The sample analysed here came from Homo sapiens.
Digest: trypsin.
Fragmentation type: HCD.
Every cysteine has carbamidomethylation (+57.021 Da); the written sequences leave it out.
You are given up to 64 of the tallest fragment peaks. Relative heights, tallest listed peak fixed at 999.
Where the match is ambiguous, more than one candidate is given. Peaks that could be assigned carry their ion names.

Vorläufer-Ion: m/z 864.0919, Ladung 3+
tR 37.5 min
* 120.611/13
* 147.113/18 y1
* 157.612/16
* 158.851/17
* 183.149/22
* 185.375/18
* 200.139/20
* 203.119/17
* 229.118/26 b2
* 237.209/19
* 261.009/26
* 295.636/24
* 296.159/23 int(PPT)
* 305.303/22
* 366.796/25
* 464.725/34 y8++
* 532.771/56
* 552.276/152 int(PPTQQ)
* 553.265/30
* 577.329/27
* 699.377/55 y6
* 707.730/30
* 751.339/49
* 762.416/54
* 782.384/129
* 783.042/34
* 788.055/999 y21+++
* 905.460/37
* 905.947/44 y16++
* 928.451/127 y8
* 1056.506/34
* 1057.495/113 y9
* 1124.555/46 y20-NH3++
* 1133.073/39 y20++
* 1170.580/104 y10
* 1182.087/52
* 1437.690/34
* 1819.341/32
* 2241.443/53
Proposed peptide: LDPPTQQPISNTQLENN[Deamidated]STHNLK [tentative]; or LDPPTQQPISNTQLEN[Deamidated]NSTHNLK [speculative]